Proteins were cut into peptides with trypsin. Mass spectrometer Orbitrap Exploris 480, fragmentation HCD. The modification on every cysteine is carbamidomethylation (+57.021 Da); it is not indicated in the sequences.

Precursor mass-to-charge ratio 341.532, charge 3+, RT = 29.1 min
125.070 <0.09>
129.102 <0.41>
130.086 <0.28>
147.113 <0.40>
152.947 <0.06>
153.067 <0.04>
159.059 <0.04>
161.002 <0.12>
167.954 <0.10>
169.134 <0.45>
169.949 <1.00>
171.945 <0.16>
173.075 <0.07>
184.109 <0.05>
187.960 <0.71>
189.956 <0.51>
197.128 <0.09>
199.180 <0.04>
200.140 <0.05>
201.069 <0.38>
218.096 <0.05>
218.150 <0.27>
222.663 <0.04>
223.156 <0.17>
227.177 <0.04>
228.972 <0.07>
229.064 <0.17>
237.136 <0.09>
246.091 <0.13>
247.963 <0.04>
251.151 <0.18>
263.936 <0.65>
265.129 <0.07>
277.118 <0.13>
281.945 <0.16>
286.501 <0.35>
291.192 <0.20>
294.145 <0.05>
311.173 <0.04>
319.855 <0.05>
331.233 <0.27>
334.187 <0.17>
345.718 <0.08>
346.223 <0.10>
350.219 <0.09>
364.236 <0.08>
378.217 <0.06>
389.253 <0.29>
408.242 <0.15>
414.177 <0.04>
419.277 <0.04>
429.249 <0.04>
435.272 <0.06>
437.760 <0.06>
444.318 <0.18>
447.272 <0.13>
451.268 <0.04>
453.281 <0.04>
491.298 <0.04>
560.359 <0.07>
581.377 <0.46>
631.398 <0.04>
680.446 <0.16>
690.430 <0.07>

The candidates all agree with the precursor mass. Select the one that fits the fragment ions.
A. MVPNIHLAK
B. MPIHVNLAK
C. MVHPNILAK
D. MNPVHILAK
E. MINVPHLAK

D: MNPVHILAK.

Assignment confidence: very strong
Peak annotations: {"129.102": "y1-18", "130.086": "y1-17", "147.113": "y1", "200.140": "y2-18", "218.096": "a2", "218.150": "y2", "222.663": "y4^2", "229.064": "b2-17", "246.091": "b2", "291.192": "y5^2", "311.173": "int. NPV", "331.233": "y3", "334.187": "int. PVH", "350.219": "int. VHI", "364.236": "int. HIL", "389.253": "y7^2", "435.272": "int. HILA", "437.760": "y8-17^2", "444.318": "y4", "447.272": "int. PVHI", "560.359": "int. PVHIL", "581.377": "y5", "680.446": "y6"}